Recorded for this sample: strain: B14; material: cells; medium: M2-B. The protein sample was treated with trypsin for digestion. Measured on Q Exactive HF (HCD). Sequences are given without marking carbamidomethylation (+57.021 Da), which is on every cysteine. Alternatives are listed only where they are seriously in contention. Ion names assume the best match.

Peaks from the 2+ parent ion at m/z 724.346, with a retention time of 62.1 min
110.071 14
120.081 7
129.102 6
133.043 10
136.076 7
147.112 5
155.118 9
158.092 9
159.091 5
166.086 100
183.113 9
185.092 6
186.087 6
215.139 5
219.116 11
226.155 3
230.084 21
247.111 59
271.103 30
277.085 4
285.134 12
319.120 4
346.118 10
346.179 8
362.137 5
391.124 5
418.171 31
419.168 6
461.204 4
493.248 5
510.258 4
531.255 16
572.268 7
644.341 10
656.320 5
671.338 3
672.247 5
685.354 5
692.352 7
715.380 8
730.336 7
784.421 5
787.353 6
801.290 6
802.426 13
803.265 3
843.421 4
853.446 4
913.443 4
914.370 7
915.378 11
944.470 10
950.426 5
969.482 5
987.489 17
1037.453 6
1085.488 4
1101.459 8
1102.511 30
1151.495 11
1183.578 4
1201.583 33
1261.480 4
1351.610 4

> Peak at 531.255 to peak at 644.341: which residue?
Here the gap is 113.086, a match for leucine or isoleucine (L/I) with its residue mass of 113.084.

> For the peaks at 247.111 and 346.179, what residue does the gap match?
Observed 99.068, residue mass 99.068, matched to valine (V).

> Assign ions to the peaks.
y(2): 271.103
y(3): 418.171
y(4): 531.255
y(5): 644.341
y(6): 715.380
y(9): 987.489
y(10): 1102.511
y(11): 1201.583
b(2): 247.111
b(3): 346.179
b(4): 461.204
y(8)-NH3: 913.443
y(9)-H2O: 969.482
y(10)-NH3: 1085.488
y(11)-H2O: 1183.578
b(2)-CH4SO: 183.113
b(9)-CH4SO: 853.446
a(2): 219.116
p-CH4SO++: 692.352
int GQ-CO: 158.092
int GQ: 186.087
int FH: 285.134
int M[Oxidation]VD: 362.137
imm(H): 110.071
imm(F): 120.081

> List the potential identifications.
VM[Oxidation]VDGQSALIFHD, 0.99
Another precursor seems to contribute: M[Oxidation]ENITLGYTFDK, 2+, precursor 724.34. Ions: y(1) 147.112, b(2) 277.085, b(3) 391.124, y(4) 510.258, y(6) 730.336, y(7) 843.421, y(8) 944.470